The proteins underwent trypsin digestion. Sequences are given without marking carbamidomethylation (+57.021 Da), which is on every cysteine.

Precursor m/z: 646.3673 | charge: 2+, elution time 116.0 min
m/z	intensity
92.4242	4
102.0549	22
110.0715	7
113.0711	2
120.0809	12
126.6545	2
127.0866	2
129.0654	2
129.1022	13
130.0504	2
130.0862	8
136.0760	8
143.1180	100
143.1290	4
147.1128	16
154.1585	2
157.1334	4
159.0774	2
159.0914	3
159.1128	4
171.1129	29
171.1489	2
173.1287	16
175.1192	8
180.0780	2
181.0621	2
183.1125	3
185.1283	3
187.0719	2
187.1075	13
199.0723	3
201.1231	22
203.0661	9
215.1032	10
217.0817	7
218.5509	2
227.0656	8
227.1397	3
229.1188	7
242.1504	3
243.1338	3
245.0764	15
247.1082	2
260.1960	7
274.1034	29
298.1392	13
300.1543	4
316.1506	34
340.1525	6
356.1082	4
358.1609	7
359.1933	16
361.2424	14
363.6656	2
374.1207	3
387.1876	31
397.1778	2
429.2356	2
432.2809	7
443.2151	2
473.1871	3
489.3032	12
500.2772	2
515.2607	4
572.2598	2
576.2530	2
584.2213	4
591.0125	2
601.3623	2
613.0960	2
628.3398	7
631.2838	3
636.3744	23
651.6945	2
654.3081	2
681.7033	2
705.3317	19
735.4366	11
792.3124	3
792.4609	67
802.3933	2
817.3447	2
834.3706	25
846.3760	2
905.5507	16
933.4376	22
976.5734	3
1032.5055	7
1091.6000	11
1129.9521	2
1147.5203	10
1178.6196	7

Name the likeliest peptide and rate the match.
* ISDAIGVFGATLK: 0.99

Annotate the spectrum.
120.0809 is F immonium | 129.1022 is y(1)-H2O | 130.0862 is y(1)-NH3 | 147.1128 is y(1) | 173.1287 is a(2) | 183.1125 is b(2)-H2O | 201.1231 is b(2) | 242.1504 is AIG internal | 260.1960 is y(2) | 274.1034 is SDA internal | 298.1392 is b(3)-H2O | 300.1543 is DAI internal | 316.1506 is b(3) | 359.1933 is a(4) | 361.2424 is y(3) | 387.1876 is b(4) | 432.2809 is y(4) | 489.3032 is y(5) | 500.2772 is b(5) | 636.3744 is y(6) | 735.4366 is y(7) | 792.4609 is y(8) | 905.5507 is y(9) | 976.5734 is y(10) | 1091.6000 is y(11) | 1178.6196 is y(12)

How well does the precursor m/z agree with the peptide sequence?
Expected m/z 646.3665; deviation +1.3 ppm.

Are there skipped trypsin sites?
None.

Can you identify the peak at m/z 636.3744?
Peak m/z 636.3744 -> y(6): the last 6 residues (FGATLK), charge 1+.